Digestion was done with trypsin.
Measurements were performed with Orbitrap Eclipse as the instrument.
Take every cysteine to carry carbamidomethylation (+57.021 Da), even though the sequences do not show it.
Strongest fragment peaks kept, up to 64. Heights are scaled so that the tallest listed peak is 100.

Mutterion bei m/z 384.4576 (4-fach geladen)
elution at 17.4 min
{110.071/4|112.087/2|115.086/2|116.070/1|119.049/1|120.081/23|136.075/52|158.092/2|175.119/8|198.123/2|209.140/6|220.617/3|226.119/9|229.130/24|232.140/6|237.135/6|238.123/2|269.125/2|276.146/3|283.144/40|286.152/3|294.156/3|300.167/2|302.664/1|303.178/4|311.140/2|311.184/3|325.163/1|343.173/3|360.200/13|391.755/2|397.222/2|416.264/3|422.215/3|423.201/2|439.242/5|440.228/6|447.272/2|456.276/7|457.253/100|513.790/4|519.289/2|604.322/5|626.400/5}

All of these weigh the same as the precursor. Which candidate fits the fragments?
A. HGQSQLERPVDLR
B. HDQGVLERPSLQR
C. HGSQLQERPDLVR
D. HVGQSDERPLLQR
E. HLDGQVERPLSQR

Choice D (HVGQSDERPLLQR).

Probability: 99%
Fragment ions:
110.071  Imm-H
112.087  Imm-R-NH3
158.092  y1-NH3
175.119  y1
209.140  a2
237.135  b2
276.146  b3-H2O
286.152  y2-NH3
294.156  b3
303.178  y2
391.755  y6++
416.264  y3
422.215  b4
447.272  y7-H2O++
456.276  y7++
513.790  y8++
626.400  y5